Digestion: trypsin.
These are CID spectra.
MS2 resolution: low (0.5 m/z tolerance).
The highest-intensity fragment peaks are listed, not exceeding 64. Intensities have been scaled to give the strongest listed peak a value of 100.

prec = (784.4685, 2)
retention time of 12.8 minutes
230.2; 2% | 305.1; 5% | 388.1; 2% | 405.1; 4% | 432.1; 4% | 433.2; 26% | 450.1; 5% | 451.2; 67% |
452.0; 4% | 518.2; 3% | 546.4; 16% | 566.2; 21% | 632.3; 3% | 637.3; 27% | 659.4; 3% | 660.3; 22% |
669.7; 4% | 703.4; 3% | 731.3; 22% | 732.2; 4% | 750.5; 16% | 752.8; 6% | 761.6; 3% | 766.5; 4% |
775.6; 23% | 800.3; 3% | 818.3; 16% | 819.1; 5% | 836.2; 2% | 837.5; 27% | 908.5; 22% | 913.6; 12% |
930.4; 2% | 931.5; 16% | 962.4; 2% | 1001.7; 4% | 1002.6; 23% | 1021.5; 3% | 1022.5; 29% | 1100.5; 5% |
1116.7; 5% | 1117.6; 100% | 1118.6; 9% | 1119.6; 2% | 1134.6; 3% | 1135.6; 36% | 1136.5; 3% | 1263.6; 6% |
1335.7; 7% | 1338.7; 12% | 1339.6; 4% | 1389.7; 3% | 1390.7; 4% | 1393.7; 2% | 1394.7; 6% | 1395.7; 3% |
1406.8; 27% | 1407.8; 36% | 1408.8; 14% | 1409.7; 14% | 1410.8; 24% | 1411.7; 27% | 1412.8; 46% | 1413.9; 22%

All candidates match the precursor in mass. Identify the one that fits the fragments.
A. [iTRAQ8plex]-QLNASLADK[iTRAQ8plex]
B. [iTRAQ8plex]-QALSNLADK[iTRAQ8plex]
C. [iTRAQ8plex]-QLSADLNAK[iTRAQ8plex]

The answer is A.

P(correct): 99%
Matched peaks: {"y_1": 451.2, "y_2": 566.2, "y_3": 637.3, "y_4": 750.5, "y_5": 837.5, "y_6": 908.5, "y_7": 1022.5, "y_8": 1135.6, "b_1": 433.2, "b_2": 546.4, "b_3": 660.3, "b_4": 731.3, "b_5": 818.3, "b_6": 931.5, "b_7": 1002.6, "b_8": 1117.6, "b_5-18": 800.3, "b_6-18": 913.6, "b_8-17": 1100.5, "a_1": 405.1, "a_2": 518.2, "a_3": 632.3, "a_4": 703.4, "precursor-18^2": 775.6, "y_1 13C": 452.0, "b_5 13C": 819.1, "b_8 13C": 1118.6, "y_8 13C": 1136.5}